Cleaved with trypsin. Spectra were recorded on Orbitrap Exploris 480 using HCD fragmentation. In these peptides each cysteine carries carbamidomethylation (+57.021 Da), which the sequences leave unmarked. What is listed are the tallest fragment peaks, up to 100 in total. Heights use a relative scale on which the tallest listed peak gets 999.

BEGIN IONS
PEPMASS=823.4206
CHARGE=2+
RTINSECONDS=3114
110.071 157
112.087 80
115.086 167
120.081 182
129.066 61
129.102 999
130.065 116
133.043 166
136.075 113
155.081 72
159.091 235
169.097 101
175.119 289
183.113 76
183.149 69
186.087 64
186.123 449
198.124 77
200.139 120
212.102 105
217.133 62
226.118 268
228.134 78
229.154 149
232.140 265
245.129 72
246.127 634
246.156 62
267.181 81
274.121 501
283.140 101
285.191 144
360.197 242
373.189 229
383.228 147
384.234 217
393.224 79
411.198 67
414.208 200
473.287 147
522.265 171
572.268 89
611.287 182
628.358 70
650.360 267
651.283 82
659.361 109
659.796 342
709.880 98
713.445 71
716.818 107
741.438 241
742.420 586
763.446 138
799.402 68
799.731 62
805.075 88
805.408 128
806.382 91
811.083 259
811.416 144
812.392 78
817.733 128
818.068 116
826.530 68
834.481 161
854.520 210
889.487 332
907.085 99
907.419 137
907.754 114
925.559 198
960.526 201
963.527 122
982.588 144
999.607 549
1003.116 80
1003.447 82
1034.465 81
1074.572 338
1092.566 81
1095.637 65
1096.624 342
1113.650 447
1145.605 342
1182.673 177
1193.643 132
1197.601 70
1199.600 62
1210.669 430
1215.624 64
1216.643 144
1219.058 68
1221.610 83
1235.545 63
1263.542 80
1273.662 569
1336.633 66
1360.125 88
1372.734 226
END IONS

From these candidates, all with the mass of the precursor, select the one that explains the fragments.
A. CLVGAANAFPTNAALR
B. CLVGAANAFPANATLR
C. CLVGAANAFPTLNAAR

Candidate C.

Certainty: 90%
Identified fragments:
246.13: a2
742.42: y7
1273.66: y13
274.12: b2
1145.61: y11
1074.57: y10
889.49: y8
175.12: y1
373.19: b3
1372.73: y14
960.53: y9
414.21: y4-NH3
120.08: imm. F
133.04: a1
1216.64: y12
112.09: imm. R-NH3
228.13: int VGA
1197.60: b12-H2O
1215.62: b12
246.16: y2